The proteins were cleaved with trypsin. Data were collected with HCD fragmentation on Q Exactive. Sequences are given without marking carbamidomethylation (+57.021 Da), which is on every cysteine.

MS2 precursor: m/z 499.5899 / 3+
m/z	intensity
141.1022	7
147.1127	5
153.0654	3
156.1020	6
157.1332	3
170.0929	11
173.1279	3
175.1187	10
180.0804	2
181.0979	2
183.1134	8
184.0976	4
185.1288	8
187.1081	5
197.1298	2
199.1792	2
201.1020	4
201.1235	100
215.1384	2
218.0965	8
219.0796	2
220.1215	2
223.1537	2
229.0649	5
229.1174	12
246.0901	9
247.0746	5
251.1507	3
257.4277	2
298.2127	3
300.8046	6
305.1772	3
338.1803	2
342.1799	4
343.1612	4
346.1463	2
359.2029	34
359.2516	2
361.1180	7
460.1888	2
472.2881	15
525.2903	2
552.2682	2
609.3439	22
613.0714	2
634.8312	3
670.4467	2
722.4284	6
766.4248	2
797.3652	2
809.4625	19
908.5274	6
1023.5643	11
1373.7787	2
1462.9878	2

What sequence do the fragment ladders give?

A neutral mass of 1495.748 Da follows from the precursor at m/z 499.5899 with charge 3+.

The y series is read from the C-terminus and starts from water plus a proton (19.018):
y1 175.1187: +156.1009 = R
y3 359.2029: +184.0842 = possibly P + S (order not shown)
y4 472.2881: +113.0852 = L/I
y5 609.3439: +137.0558 = H
y6 722.4284: +113.0845 = L/I
y7 809.4625: +87.0341 = S
y8 908.5274: +99.0649 = V
y9 1023.5643: +115.0369 = D
The whole peptide (MH+) lies 473.19 above the last y ion, matching a gap of unknown composition

b ions read from the N-terminal end; the starting point is a proton (1.007):
b2 229.1174: +228.1101 = possibly D + L/I, or E + V, or M + P (order not shown)
b3 343.1612: +114.0438 = N

Between the cleavages of b 343.1612 and y 1023.5643, by the precursor mass: 131.04 = M

Putting the steps together: [gap 228.1101]NMDVSLHL[gap 184.0842]R. This is not a full sequence. L = Leu or Ile.

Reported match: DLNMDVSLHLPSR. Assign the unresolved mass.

The gap of 228.1101 is DL, calculated 228.111.
The gap of 184.0842 is PS, calculated 184.085.
Calculated mass 1495.745 Da; observed 1495.748 Da.

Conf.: firm, 99%
Identified fragments: 175.12 y1, 187.11 int VS, 201.12 a2, 218.10 int NM-CO, 219.08 int MD-CO, 223.15 int LH-CO, 229.12 b2, 246.09 int NM, 247.07 int MD, 251.15 int LH, 305.18 y5++, 338.18 int SLH, 342.18 y3-NH3, 343.16 b3, 359.20 y3, 361.12 int NMD, 460.19 int NMDV, 472.29 y4, 609.34 y5, 634.83 y11++, 722.43 y6, 809.46 y7, 908.53 y8, 1023.56 y9